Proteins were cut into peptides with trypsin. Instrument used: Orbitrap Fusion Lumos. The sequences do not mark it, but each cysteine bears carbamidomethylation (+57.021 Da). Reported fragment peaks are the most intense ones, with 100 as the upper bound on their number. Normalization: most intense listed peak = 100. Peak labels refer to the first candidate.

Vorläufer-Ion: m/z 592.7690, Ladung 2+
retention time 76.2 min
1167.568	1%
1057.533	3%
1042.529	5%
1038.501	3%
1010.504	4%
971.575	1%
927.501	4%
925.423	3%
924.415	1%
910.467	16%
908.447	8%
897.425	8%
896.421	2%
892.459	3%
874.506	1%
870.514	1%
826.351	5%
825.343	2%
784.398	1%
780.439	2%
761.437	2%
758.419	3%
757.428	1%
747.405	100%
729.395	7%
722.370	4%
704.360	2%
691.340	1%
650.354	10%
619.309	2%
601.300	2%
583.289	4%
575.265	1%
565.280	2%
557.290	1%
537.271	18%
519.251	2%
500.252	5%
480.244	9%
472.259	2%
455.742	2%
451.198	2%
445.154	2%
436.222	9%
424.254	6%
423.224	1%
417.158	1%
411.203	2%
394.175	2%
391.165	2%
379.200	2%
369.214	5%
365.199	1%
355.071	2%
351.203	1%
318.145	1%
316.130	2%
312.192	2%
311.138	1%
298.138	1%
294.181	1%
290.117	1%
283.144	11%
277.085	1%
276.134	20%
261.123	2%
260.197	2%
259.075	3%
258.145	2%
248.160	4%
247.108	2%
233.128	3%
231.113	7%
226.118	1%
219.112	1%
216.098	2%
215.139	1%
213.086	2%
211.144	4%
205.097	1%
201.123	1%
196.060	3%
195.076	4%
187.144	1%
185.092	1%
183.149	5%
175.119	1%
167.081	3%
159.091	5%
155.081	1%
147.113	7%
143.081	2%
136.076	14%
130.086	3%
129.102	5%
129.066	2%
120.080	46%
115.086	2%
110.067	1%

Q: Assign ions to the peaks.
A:
  120.080 Imm-F
  129.102 y1-H2O
  130.086 y1-NH3
  147.113 y1
  159.091 Imm-W
  213.086 b2-CH4SO
  258.145 y2-H2O
  259.075 b2-H2O
  277.085 b2
  423.224 y3
  445.154 b3-H2O
  480.244 y4
  704.360 y6-H2O
  722.370 y6
  908.447 y7

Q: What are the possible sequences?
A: EM[+15.9949]WEIGFEK - 98%
Likely interfering peptide: GAFYPLTGMTK (2+), giving b2 129.066, y2 248.160, b3 276.134, y3 379.200, y4 436.222, y5 537.271, y6 650.354, y7 747.405, y8 910.467, y9 1057.533